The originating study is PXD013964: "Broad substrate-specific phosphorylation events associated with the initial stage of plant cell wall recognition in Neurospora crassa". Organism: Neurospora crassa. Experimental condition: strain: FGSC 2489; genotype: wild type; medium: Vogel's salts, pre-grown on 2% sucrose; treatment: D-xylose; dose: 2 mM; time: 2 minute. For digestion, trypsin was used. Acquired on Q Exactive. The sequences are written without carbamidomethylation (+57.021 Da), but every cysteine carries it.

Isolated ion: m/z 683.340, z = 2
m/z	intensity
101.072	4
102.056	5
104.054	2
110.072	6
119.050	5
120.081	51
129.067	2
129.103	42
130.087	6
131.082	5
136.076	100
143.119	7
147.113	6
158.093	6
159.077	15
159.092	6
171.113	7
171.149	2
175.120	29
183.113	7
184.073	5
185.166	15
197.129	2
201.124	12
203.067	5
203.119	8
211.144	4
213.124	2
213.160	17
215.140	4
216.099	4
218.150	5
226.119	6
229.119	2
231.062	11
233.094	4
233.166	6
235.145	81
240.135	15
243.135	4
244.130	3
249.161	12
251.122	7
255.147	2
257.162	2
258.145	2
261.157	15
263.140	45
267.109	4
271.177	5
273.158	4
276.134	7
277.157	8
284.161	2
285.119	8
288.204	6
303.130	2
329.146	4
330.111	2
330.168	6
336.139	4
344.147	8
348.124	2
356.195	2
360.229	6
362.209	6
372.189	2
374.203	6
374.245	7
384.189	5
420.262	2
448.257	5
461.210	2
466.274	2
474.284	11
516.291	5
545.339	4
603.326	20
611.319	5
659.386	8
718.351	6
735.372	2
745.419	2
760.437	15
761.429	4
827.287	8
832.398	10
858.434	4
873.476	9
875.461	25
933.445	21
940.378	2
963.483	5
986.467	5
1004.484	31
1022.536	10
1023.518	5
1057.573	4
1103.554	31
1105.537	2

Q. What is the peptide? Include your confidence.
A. YVVATNDEWLR, very high, 99%

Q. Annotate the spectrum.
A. {"imm. E": 102.056, "imm. Y": 136.076, "int(VA-CO)": 143.119, "y1-NH3": 158.093, "imm. W": 159.092, "int(VA)": 171.113, "y1": 175.120, "int(TN)": 216.099, "a2": 235.145, "b2": 263.140, "y2-NH3": 271.177, "y2": 288.204, "b3": 362.209, "y3": 474.284, "y4": 603.326, "y5": 718.351, "y6": 832.398, "y7": 933.445, "y8-H2O": 986.467, "y8": 1004.484, "y9": 1103.554}

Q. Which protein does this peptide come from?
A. U three protein 23 (NCU02748, V5IRI9), residues 126 to 136.

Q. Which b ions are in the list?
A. b2 and b3.

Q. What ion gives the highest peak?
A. m/z 136.076 corresponds to imm. Y, i.e. the immonium ion of tyrosine.